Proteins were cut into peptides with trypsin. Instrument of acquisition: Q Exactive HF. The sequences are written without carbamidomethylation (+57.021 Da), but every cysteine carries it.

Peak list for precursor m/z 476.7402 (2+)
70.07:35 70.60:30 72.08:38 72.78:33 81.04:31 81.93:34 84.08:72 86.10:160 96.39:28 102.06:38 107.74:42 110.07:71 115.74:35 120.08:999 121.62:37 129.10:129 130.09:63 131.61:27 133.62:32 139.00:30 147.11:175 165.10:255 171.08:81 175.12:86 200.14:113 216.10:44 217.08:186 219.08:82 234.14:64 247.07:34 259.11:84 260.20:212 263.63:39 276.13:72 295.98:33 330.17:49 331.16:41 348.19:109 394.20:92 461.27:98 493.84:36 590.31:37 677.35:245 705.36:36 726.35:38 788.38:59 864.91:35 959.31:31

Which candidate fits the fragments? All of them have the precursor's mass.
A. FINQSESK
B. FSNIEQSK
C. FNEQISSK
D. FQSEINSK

D fits best. Matched b and y fragment ions: 2 for A, 2 for B, 2 for C and 7 for D.

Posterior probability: 99%
Fragment assignments: 120.08 imm. F | 677.35 y6 | 217.08 int SE | 147.11 y1 | 86.10 imm. L/I | 129.10 y1-18 | 348.19 y3 | 461.27 y4 | 394.20 y7-18^2+ | 259.11 b2-17 | 276.13 b2 | 84.08 imm. K-17 | 234.14 y2 | 130.09 y1-17 | 788.38 y7-17 | 330.17 y6-18^2+ | 216.10 int QS | 331.16 y3-17 | 102.06 imm. E | 590.31 y5